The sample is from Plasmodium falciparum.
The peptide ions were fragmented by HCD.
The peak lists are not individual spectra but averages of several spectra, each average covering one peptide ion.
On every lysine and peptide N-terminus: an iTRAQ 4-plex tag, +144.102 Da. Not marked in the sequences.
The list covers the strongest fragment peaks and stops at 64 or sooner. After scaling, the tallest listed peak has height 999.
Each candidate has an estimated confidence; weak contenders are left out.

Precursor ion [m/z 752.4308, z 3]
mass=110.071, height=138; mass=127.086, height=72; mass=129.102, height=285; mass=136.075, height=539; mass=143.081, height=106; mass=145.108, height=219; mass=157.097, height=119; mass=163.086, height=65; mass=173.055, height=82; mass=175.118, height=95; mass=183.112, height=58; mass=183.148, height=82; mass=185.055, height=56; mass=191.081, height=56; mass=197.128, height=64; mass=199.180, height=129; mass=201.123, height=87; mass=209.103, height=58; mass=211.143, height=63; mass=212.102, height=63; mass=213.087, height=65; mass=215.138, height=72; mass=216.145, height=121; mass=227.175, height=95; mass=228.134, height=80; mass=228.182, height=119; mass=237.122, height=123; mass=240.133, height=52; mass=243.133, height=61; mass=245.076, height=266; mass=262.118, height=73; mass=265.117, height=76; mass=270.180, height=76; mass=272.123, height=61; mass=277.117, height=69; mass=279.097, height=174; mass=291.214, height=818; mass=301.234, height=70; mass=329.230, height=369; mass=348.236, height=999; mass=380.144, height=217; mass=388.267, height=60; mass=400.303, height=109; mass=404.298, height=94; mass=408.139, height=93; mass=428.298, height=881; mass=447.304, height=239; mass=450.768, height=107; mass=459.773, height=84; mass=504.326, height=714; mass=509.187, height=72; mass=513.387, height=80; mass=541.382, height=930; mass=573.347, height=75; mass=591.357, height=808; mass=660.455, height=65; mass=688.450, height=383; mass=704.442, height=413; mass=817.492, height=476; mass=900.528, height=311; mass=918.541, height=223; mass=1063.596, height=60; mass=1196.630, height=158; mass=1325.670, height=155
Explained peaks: 291.214 y1 | 348.236 y2 | 447.304 y3 | 504.326 y4 | 591.357 y5 | 704.442 y6 | 216.145 b1 | 329.230 b2 | 428.298 b3 | 541.382 b4 | 688.450 b5 | 817.492 b6 | 918.541 b7 | 1196.630 b9 | 1325.670 b10 | 573.347 y5-H2O | 900.528 b7-H2O | 1063.596 b8-H2O | 301.234 a2 | 400.303 a3 | 513.387 a4 | 660.455 a5 | 129.102 internal GV-CO | 157.097 internal GV | 183.112 internal LS-H2O | 199.180 internal II-CO | 201.123 internal LS | 215.138 internal EI-CO | 227.175 internal II | 237.122 internal TY-CO | 243.133 internal EI | 245.076 internal DE | 265.117 internal TY | 277.117 internal FE | 279.097 internal YD | 380.144 internal TYD | 408.139 internal YDE | 509.187 internal ETYD | 136.075 immonium Y | 145.108 cleaved tag
Likeliest peptide: AIVLFETYDEIILSGVGK - very strong
Monoisotopic mass: 2254.2704 Da
Explained intensity: 86%
Source protein: DNA/RNA-binding protein ALBA2 (ALBA2, Q8IDN4)
Location: 30-47